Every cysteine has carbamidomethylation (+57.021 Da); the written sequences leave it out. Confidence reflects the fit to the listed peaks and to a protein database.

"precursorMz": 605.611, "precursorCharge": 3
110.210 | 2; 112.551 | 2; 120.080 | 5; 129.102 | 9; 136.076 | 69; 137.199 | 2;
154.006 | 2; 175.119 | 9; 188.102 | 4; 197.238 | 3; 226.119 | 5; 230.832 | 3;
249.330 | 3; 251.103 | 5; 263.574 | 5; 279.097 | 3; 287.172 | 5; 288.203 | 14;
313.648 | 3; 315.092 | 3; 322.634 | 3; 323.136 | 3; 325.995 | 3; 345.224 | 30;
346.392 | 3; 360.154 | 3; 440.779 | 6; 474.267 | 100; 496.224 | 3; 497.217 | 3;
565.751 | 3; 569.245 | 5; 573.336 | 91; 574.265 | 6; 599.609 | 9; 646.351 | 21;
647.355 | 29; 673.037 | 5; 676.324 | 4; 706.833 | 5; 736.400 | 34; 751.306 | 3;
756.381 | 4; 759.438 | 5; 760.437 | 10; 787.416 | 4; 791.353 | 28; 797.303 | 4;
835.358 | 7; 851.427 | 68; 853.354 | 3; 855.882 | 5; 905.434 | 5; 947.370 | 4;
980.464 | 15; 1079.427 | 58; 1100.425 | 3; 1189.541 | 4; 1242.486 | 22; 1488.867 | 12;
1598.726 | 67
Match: NKDQGT(+27.99)YEDYVEGLR, probability 75%; else (+27.99)-NKDQGTYEDYVEGLR, probability 5%
The peaks do not settle the modification site.
From protein: Myosin light polypeptide 6 (Myl6, Q60605); Position in protein: 80-94; Organism: Mus musculus; Neutral mass: 1813.811 Da
Peak annotations under the best match: 136.076 -> immonium Y; 175.119 -> y1; 226.119 -> b2-NH3; 251.103 -> internal DY-CO; 279.097 -> internal DY; 287.172 -> y5++; 288.203 -> y2; 345.224 -> y3; 474.267 -> y4; 573.336 -> y5; 599.609 -> precursor-H2O+++; 736.400 -> y6; 835.358 -> b7; 851.427 -> y7; 947.370 -> b8-NH3; 980.464 -> y8; 1079.427 -> b9; 1242.486 -> b10

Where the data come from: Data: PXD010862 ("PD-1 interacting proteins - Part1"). Source species: Mus musculus. The sample: material: CD4+ effector T cells; extract: Strep-Tactin affinity purification of PD-1 complexes. Proteins were cut into peptides with trypsin. Which instrument? Orbitrap Fusion Lumos. Fragment peaks have been charge-reduced to 1+ wherever their charge could be determined.